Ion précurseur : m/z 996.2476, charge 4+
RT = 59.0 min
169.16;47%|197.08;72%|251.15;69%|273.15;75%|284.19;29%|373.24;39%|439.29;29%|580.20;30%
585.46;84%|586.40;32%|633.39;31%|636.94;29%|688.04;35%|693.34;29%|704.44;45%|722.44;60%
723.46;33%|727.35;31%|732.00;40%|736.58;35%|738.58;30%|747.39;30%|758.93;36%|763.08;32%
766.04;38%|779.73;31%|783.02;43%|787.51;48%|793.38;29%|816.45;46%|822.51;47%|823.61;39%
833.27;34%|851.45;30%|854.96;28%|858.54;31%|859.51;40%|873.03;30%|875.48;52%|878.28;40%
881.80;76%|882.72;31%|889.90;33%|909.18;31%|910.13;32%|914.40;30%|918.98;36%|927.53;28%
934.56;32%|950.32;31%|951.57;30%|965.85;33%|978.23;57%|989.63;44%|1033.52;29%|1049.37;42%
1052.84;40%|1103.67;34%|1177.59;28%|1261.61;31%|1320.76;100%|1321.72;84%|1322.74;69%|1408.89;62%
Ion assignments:
| m/z | ion |
|---|---|
| 585.46 | y5 |
| 586.40 | y5 iso1 |
| 633.39 | b6 |
| 722.44 | y6 |
| 723.46 | y6 iso1 |
| 747.39 | b7 |
| 875.48 | b8 |
| 989.63 | b9 |
| 1103.67 | b10 |
| 1261.61 | b12 |
| 1320.76 | y12 |
| 1321.72 | y12 iso1 |
Putative peptide: NRGTGFNQNNGTGSENFGLGVVPVSASPSSVEVHPVLEK (prob. 90%)
Monoisotopic mass: 3980.9617 Da
Error: -0.1 ppm
Backbone bonds with an ion: 9 of 38
Protein match: YTH domain-containing family protein 3 (Ythdf3, Q8BYK6)
Species: Mus musculus
Observed mass: 3980.961 Da

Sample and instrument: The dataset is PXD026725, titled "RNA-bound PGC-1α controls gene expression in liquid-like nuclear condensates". The sample originates from Mus musculus. The proteins were cleaved with trypsin. Fragment masses are of low resolution, good to about 0.5 m/z.